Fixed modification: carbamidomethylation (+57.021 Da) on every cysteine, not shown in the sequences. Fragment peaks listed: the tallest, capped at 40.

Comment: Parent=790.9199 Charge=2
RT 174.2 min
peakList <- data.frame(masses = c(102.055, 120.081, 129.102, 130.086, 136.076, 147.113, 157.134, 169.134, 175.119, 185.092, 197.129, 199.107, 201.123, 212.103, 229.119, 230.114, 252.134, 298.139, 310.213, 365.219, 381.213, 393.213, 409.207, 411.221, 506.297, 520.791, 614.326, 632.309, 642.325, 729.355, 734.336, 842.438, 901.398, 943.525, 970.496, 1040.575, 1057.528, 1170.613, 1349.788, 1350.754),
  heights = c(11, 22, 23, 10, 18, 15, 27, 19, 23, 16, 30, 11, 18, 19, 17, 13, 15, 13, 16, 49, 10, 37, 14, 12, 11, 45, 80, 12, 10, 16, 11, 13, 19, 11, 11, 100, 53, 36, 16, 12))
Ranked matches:
  Q[Deamidated]PAIISQLDPVNER - 0.99
Mods: deamidation on Q1; Molecular formula: C68H113N19O24; Theoretical neutral mass: 1579.8206 Da; Mass error: +2.9 ppm; Intensity explained: 36%; Cleavages seen: 8 of 13; Source protein: ATP-dependent RNA helicase A (DHX9, Q08211); Precursor neutral mass: 1579.825 Da
Assigned peaks: 614.326 -> y5 | 1057.528 -> y9 | 393.213 -> b4-H2O | 1170.613 -> y10 | 175.119 -> y1 | 729.355 -> y6 | 842.438 -> y7 | 298.139 -> b3 | 411.221 -> b4 | 506.297 -> b5-H2O | 199.107 -> a2 | 970.496 -> y8 | 102.055 -> a1

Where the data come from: Organism of origin: Homo sapiens. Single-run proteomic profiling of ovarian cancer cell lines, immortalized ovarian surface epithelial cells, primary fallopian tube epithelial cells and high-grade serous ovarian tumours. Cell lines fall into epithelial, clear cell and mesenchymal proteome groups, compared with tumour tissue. Experimental condition: material: cell line; strain: A2780. Proteolytic enzyme: trypsin. Fragmented using HCD.